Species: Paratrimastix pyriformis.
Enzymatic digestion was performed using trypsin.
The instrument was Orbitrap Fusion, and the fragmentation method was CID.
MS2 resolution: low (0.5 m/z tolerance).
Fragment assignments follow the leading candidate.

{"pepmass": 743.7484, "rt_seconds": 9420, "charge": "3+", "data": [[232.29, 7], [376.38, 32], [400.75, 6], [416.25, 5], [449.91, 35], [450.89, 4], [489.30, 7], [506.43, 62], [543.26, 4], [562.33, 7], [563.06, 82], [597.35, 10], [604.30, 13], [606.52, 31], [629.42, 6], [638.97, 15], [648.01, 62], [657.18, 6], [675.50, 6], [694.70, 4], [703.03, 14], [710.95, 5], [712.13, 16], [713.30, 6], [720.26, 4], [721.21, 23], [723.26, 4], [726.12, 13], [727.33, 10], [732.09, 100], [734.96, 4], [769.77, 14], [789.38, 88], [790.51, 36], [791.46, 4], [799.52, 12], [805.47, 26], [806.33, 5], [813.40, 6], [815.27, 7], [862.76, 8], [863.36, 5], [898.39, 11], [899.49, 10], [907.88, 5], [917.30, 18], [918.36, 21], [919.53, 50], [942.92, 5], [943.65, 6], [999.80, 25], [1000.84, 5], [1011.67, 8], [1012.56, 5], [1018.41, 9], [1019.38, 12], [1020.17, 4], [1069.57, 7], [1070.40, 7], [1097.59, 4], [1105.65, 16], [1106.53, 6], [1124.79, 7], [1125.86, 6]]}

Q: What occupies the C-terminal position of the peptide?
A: It is arginine (R).

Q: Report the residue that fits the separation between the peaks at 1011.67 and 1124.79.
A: Taking the difference yields 113.12, in agreement with leucine or isoleucine (L/I), residue mass 113.08.

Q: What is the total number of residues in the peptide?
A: Residues: 19.

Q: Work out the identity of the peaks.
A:
416.25	y4
789.38	y7
917.30	y8
1018.41	y9
1105.65	y10
943.65	y18²⁺
629.42	b4
799.52	b6
898.39	b7
449.91	b7²⁺
1011.67	b8
506.43	b8²⁺
1124.79	b9
606.52	b10²⁺
721.21	b12²⁺
769.77	b13²⁺
942.92	b16²⁺
999.80	b17²⁺
597.35	b10-H2O²⁺
648.01	b11-H2O²⁺
712.13	b12-H2O²⁺
563.06	b9²⁺ or y5
790.51	y7 13C
1012.56	b8 13C
1106.53	y10 13C
1125.86	b9 13C

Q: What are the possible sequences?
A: (tmt)-NPGMLGVLLSTQPEFALGR
Certainty: 0.99

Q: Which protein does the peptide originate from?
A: FYVE-type domain-containing protein (PAPYR_6498, A0ABQ8UFA3), residues 3281 to 3299 (not unique: other genes encoding it, 1).